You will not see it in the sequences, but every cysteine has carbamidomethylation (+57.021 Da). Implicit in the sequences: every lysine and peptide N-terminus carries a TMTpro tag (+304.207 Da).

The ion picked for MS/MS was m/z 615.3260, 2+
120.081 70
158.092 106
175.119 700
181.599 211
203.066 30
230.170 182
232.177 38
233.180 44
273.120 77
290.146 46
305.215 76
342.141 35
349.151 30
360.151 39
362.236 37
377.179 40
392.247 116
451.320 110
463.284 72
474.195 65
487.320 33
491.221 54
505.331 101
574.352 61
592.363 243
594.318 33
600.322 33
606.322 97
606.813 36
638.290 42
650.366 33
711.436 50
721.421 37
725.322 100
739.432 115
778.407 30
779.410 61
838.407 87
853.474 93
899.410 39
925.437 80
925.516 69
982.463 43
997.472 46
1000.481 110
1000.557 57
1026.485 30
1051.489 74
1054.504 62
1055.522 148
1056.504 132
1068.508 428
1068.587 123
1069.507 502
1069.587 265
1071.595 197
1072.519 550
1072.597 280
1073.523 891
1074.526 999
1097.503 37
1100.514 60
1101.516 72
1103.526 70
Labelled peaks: 120.081 [imm. F], 158.092 [y1-NH3], 175.119 [y1], 273.120 [y2-NH3], 290.146 [y2], 305.215 [tag ion], 349.151 [internal SFN], 360.151 [y3-NH3], 377.179 [y3], 392.247 [b1], 474.195 [y4-NH3], 487.320 [b2-H2O], 491.221 [y4], 505.331 [b2], 574.352 [b3-H2O], 592.363 [b3], 606.322 [parent-H2O 2+], 606.813 [parent-NH3 2+], 638.290 [y5], 711.436 [a4], 721.421 [b4-H2O], 725.322 [y6], 739.432 [b4], 838.407 [y7], 853.474 [b5]
Call: SLSFNSDR [confident]
Modifications: only the fixed ones
Formula: C46[13C]7H85N13[15N]2O18
Theoretical neutral mass: 1228.6373 Da
Mass error: +0.2 ppm
Explained intensity: 28%
Bond coverage: 7 of 7
Residues whose order the peaks leave open: none

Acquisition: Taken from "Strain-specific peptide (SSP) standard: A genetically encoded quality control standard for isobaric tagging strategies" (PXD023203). Taxonomy: Mus musculus. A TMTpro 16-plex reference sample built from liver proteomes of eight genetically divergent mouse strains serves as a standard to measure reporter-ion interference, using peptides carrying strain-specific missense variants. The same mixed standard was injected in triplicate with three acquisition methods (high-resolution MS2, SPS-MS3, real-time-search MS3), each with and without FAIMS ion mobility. Sample details: material: liver; mixed channels: liver from 8 mouse strains (129S1/SvImJ, A/J, C57BL/6J, CAST/EiJ, NOD/ShiLtJ, NZO/HlLtJ, PWK/PhJ, WSB/EiJ). Cleaved with trypsin. Spectra from Orbitrap Eclipse, fragmentation method HCD.